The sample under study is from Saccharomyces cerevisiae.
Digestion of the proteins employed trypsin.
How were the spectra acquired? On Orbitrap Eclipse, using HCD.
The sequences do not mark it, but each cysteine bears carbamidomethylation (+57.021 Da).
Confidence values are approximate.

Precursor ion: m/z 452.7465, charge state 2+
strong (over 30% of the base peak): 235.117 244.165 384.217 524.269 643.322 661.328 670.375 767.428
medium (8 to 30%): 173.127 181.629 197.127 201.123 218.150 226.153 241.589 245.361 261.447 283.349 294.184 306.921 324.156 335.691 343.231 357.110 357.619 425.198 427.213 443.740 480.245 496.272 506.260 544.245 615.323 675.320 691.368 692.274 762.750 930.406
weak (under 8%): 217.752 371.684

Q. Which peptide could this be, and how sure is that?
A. HPPETVPK, 95%

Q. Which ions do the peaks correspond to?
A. internal TV-CO at 173.127, internal VP at 197.127, internal TV at 201.123, y2-H2O at 226.153, b2 at 235.117, y2 at 244.165, internal PPE at 324.156, y6(2+) at 335.691, y3 at 343.231, y7(2+) at 384.217, internal PPET at 425.198, parent-H2O(2+) at 443.740, internal PPETV at 524.269, b5-H2O at 544.245, b6-H2O at 643.322, b6 at 661.328, y6 at 670.375, y7 at 767.428

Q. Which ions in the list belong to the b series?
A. b2 and b6.